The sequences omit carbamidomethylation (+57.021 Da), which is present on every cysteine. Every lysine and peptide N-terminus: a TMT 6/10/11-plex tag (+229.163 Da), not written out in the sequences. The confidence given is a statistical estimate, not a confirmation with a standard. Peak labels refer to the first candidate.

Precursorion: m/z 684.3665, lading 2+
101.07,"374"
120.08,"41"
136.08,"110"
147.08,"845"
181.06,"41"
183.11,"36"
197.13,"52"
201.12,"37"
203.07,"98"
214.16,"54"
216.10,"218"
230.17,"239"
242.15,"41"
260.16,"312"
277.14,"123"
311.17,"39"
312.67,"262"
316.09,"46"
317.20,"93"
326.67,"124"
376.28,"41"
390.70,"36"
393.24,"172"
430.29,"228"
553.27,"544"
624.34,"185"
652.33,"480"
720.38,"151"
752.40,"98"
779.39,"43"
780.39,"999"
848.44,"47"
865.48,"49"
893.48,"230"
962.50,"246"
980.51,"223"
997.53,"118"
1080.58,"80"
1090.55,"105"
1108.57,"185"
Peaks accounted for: 147.08 [y1+], 260.16 [y2+], 393.24 [b1+], 553.27 [b2+], 652.33 [b3+], 780.39 [b4+], 893.48 [b5+], 980.51 [b6+], 1108.57 [b7+], 242.15 [y2-H2O+], 962.50 [b6-H2O+], 1090.55 [b7-H2O+], 624.34 [a3+], 752.40 [a4+], 865.48 [a5+], 1080.58 [a7+], 183.11 [internal LS-H2O], 201.12 [internal LS], 216.10 [internal SQ], 101.07 [imm Q], 136.08 [imm Y], 230.17 [whole tag]
Interpretation: YCVQLSQIQ
Confidence: very strong
Next best: -
Mods: only the fixed ones; Formula: C57[13C]4H99N14[15N]O18S; Calculated mass: 1366.7118 Da; Share of listed intensity explained: 78%; Bond coverage: 8 of 8; Measured neutral mass: 1366.718 Da; Order taken from the database: none

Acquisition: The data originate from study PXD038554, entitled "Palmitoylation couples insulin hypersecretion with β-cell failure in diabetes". Sample from Mus musculus. Conditions of this sample: material: pancreatic islets; extract: acyl-RAC palmitoylated protein enrichment. The protein sample was treated with trypsin for digestion. The data come from Q Exactive HF.